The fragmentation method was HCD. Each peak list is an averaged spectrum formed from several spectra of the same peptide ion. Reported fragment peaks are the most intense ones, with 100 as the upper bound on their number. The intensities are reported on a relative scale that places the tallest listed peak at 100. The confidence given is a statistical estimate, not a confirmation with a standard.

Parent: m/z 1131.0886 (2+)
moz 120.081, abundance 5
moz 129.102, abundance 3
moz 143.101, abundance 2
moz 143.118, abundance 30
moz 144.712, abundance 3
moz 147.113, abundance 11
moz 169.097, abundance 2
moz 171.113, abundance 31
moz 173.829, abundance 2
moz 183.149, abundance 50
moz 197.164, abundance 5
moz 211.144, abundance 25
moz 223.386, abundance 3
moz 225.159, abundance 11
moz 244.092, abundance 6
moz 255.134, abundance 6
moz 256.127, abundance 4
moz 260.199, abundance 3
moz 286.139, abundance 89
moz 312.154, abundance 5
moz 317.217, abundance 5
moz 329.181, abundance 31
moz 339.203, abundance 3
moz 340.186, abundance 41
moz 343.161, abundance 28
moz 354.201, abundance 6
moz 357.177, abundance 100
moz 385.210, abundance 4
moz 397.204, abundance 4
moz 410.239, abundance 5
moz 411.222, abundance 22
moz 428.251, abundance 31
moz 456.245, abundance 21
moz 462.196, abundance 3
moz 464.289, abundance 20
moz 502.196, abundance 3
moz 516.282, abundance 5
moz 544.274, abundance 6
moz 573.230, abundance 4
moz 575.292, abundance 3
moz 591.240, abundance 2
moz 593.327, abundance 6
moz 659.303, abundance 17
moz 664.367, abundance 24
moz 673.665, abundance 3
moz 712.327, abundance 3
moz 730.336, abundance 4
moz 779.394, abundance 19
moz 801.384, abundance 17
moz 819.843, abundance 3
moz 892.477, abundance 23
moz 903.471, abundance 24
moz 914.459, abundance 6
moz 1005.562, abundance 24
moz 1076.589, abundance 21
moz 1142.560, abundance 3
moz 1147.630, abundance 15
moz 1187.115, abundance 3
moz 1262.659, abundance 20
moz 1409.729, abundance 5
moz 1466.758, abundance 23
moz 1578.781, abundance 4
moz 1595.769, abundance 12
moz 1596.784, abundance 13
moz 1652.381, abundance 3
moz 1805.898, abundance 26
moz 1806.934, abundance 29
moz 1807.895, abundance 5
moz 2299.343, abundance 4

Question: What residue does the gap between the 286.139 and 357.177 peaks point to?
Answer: Peak-to-peak difference 71.038; matches alanine (A), residue mass 71.037.

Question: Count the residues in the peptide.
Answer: Residue count: 22.

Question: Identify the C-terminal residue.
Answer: It is lysine (K).

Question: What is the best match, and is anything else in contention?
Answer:
1) GLDAVPIEGFDAAILDAEFGLK - 99%

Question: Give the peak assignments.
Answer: 120.081: F immonium, 129.102: y1-H2O, 143.118: a2, 147.113: y1, 171.113: b2, 183.149: int. PI-CO, 211.144: int. PI, 260.199: y2, 286.139: b3, 317.217: y3, 329.181: a4, 340.186: int. PIE, 357.177: b4, 397.204: int. PIEG, 428.251: a5, 456.245: b5, 464.289: y4, 544.274: int. PIEGF, 593.327: y5, 659.303: int. PIEGFD, 664.367: y6, 779.394: y7, 892.477: y8, 903.471: y17++, 1005.562: y9, 1076.589: y10, 1147.630: y11, 1262.659: y12, 1409.729: y13, 1466.758: y14, 1578.781: y15-NH3, 1595.769: y15, 1596.784: y15 13C

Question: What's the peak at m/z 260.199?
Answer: m/z 260.199 represents y2, namely the last 2 residues (LK), charge 1+.